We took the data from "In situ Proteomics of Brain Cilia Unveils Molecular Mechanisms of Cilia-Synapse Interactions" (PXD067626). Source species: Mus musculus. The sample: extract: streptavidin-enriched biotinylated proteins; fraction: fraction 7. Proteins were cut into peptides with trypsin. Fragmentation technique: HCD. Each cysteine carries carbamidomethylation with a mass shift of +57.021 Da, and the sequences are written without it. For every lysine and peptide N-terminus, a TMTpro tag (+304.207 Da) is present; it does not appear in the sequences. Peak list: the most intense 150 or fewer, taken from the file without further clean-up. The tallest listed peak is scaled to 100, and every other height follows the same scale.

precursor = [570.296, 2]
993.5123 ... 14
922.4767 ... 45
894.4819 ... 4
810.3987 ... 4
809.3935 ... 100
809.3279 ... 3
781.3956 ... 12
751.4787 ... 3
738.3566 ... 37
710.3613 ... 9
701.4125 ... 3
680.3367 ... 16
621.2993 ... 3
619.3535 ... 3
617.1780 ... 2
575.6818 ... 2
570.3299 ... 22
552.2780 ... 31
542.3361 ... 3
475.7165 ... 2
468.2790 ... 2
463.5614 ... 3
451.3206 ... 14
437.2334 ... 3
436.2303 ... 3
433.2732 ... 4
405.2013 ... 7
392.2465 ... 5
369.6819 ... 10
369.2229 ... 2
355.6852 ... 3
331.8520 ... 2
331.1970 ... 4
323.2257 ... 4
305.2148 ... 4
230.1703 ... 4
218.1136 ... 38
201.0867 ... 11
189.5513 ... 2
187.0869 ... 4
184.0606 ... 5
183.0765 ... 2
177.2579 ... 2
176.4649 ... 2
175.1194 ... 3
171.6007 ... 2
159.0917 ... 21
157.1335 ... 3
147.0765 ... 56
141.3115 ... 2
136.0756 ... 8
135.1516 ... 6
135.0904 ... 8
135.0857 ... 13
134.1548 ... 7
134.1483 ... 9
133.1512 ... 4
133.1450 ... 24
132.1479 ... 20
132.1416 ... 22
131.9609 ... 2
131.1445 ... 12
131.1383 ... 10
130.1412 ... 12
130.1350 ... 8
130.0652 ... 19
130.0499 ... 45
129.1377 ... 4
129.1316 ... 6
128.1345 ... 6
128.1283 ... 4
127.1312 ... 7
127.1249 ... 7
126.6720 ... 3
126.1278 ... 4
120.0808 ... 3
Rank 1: SCWALAQ
Chance of being right: 0.99
Close rivals: none
Modified residues: only the fixed ones
Molecular formula: C44[13C]7H79N11[15N]2O14S
Calculated mass: 1138.5766 Da
Bond coverage: 6 of 6
Source protein: Serine/threonine-protein kinase mTOR (Mtor, Q9JLN9)
Location: 1302-1308
Protein's organism: Mus musculus
Neutral mass: 1138.577 Da
Order not shown by the fragments: none
Explained peaks: 126.1278 -> reporter ion; 127.1249 -> reporter ion; 127.1312 -> reporter ion; 128.1283 -> reporter ion; 128.1345 -> reporter ion; 129.1316 -> reporter ion; 129.1377 -> reporter ion; 130.1350 -> reporter ion; 130.1412 -> reporter ion; 131.1383 -> reporter ion; 131.1445 -> reporter ion; 132.1416 -> reporter ion; 132.1479 -> reporter ion; 133.1450 -> reporter ion; 133.1512 -> reporter ion; 134.1483 -> reporter ion; 134.1548 -> reporter ion; 135.1516 -> reporter ion; 147.0765 -> y1; 159.0917 -> imm W; 201.0867 -> y2-NH3; 218.1136 -> y2; 305.2148 -> cleaved tag; 331.1970 -> y3; 392.2465 -> b1; 552.2780 -> b2; 710.3613 -> a3; 738.3566 -> b3; 781.3956 -> a4; 809.3935 -> b4; 810.3987 -> b4 iso1; 894.4819 -> a5; 922.4767 -> b5; 993.5123 -> b6